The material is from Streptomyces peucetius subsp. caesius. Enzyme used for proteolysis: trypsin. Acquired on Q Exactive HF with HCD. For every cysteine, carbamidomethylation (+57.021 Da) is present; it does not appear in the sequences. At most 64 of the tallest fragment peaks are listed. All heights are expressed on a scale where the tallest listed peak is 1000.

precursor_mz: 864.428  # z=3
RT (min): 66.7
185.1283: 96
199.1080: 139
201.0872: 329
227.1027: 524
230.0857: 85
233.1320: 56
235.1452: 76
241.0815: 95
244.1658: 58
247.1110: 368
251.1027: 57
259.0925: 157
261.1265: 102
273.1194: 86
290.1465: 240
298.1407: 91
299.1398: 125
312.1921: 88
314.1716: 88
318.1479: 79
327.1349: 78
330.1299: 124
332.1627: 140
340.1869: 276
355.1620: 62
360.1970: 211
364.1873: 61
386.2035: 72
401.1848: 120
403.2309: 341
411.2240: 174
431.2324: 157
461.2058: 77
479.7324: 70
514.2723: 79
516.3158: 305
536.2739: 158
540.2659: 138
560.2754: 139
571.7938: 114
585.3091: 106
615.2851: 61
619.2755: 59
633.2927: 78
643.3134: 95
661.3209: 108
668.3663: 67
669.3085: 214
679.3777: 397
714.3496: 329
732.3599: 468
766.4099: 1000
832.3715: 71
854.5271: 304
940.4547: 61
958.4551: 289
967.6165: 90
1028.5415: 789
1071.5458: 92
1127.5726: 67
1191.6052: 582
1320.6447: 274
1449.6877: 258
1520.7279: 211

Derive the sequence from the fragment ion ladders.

A precursor at m/z 864.428 with charge 3+ means a neutral mass of 2590.262 Da.

y ions in order from the C-terminus, measured from water plus a proton (19.018):
y2 290.1465: +271.1287 = maybe D + R; order not shown
y3 403.2309: +113.0844 = L/I
y4 516.3158: +113.0849 = L/I
y5 679.3777: +163.0619 = Y
y6 766.4099: +87.0322 = S
y8 1028.5415: +262.1316 = maybe V + Y; order not shown
y9 1191.6052: +163.0637 = Y
y10 1320.6447: +129.0395 = E
y11 1449.6877: +129.0430 = E
y12 1520.7279: +71.0402 = A
MH+ minus the last y ion: 1070.54 = a gap, left open

The b series goes from the N-terminus, and its starting value is a proton (1.007):
b2 247.1110: +246.1037 = maybe M(+15.99) + V; order not shown
b3 360.1970: +113.0860 = L/I
b4 431.2324: +71.0354 = A
b5 560.2754: +129.0430 = E
b6 661.3209: +101.0455 = T
b7 732.3599: +71.0390 = A
b9 958.4551: +226.0952 = maybe E + P; order not shown
b10 1071.5458: +113.0907 = L/I

That gives (246.1037 Da)LAETA(226.0952 Da)LAEEY(262.1316 Da)SYLL(271.1287 Da); these steps do not settle the rest. Mass does not tell L from I, so L stands for either.

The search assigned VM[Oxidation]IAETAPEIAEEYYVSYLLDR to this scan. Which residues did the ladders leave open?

- VM[Oxidation]: calculated 246.104, observed 246.1037
- PE: calculated 226.095, observed 226.0952
- YV: calculated 262.132, observed 262.1316
- DR: calculated 271.128, observed 271.1287
Peptide mass: 2590.251 Da (calculated).

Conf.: 99%
Interpreted peaks: 290.1465: y2, 403.2309: y3, 516.3158: y4, 679.3777: y5, 766.4099: y6, 1028.5415: y8, 1191.6052: y9, 1320.6447: y10, 1449.6877: y11, 1520.7279: y12, 247.1110: b2, 360.1970: b3, 431.2324: b4, 560.2754: b5, 661.3209: b6, 732.3599: b7, 958.4551: b9, 1071.5458: b10, 273.1194: y2-NH3, 386.2035: y3-NH3, 643.3134: b6-H2O, 668.3663: b7-CH4SO, 714.3496: b7-H2O, 185.1283: internal IA, 199.1080: internal PE-CO, 201.0872: internal AE, 227.1027: internal PE, 233.1320: internal M[Oxidation]I-CO, 241.0815: internal EE-H2O, 251.1027: internal SY, 259.0925: internal EE, 261.1265: internal M[Oxidation]I, 298.1407: internal APE, 299.1398: internal YY-CO, 314.1716: internal IAE, 327.1349: internal YY, 330.1299: internal AEE, 332.1627: internal M[Oxidation]IA, 340.1869: internal PEI, 364.1873: internal SYL, 411.2240: internal APEI, 461.2058: internal M[Oxidation]IAE, 540.2659: internal PEIAE, 669.3085: internal PEIAEE